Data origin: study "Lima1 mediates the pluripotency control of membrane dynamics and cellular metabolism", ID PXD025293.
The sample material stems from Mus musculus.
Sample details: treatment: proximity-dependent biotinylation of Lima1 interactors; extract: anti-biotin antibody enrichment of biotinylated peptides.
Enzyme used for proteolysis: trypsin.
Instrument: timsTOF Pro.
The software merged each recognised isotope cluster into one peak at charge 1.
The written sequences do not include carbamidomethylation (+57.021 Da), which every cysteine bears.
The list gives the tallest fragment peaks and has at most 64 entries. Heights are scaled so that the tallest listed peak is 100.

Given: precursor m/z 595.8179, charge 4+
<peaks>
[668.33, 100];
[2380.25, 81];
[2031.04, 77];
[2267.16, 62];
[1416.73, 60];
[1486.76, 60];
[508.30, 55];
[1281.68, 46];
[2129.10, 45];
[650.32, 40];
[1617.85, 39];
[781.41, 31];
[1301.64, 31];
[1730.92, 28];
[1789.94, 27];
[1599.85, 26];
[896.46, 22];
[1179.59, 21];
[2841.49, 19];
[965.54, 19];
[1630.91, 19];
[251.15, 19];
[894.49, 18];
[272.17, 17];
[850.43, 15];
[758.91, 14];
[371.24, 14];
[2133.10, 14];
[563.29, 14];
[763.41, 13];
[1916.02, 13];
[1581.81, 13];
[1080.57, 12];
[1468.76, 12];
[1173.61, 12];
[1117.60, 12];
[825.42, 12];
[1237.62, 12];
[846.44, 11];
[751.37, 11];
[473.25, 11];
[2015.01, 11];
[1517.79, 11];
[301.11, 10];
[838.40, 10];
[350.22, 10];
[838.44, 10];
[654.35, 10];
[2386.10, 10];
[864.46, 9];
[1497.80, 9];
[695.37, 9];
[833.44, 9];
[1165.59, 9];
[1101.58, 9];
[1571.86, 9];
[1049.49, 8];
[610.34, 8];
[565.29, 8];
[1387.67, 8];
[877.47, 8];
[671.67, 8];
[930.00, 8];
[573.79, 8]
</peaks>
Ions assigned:
| m/z | ion |
|---|---|
| 272.17 | y2 |
| 371.24 | y3 |
| 508.30 | y4 |
| 668.33 | y5 |
| 781.41 | y6 |
| 894.49 | y7 |
| 965.54 | y8 |
| 1080.57 | y9 |
| 473.25 | y12³⁺ |
| 758.91 | y13²⁺ |
| 1617.85 | y14 |
| 1730.92 | y15 |
| 930.00 | y16²⁺ |
| 1916.02 | y17 |
| 2031.04 | y18 |
| 2267.16 | y20 |
| 251.15 | b2 |
| 350.22 | b3 |
| 650.32 | b6 |
| 763.41 | b7 |
| 864.46 | b8 |
| 1486.76 | b14 |
| 1599.85 | b15 |
| 877.47 | y7-NH3 |
| 846.44 | b8-H2O |
| 1468.76 | b14-H2O |
| 1571.86 | a15 |
| 2380.25 | prec |
| 301.11 | int. N[Deamidated]GQ |
ID: LHVN[Deamidated]GQITVHSLDALLCHVPR, 95%
Mods: deamidation on N4
Precursor error: -2.4 ppm
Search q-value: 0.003
Protein match: Pentatricopeptide repeat-containing protein 2, mitochondrial (Ptcd2, Q8R3K3)
Position in protein: 332-352
Species: Mus musculus
Residues whose order the peaks leave open: H10-L12, P20-R21